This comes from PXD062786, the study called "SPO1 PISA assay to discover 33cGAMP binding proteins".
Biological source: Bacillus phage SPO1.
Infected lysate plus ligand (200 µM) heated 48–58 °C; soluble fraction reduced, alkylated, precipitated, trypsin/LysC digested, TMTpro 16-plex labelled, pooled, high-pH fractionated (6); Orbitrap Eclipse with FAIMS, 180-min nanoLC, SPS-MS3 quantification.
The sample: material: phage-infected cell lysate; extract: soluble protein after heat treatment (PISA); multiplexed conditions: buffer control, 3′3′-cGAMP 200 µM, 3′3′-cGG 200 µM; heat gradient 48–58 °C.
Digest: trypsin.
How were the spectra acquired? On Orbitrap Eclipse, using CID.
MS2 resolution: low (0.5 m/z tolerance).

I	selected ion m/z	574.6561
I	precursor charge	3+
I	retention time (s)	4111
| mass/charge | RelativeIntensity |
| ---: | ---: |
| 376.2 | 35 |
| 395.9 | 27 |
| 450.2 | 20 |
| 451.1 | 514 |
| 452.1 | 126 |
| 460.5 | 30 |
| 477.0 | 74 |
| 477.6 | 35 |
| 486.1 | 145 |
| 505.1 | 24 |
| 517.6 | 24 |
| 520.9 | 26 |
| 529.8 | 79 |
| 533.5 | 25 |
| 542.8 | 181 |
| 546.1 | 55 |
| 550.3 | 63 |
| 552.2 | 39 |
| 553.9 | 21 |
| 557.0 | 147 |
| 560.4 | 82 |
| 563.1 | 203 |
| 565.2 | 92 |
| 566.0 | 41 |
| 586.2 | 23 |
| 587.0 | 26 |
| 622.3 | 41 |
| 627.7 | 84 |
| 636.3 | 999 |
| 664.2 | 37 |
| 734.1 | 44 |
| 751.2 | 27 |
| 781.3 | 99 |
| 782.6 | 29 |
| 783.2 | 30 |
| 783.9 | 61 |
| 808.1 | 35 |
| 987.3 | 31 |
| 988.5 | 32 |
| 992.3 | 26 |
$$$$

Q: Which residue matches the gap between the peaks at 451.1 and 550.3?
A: Gap: 99.2 | Match: valine (V) | Residue mass: 99.1

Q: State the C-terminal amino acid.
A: Lysine [K].

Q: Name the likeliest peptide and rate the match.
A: (+304.21)-TVSDTYSNVK(+304.21)
Assignment confidence: 99%

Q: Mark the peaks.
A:
636.3: b9^2+
451.1: y1
557.0: y7-H2O^2+ or y7-NH3^2+
486.1: b6^2+
452.1: y1 isotope
627.7: b9-H2O^2+ or b9-NH3^2+
529.8: b7^2+
550.3: y2
664.2: y3
751.2: y4
505.1: b2

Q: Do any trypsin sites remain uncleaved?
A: No missed sites.

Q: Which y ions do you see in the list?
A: y1, y2, y3 and y4.

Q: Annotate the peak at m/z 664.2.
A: m/z 664.2 is y3: the last 3 residues (NVK), charge 1+.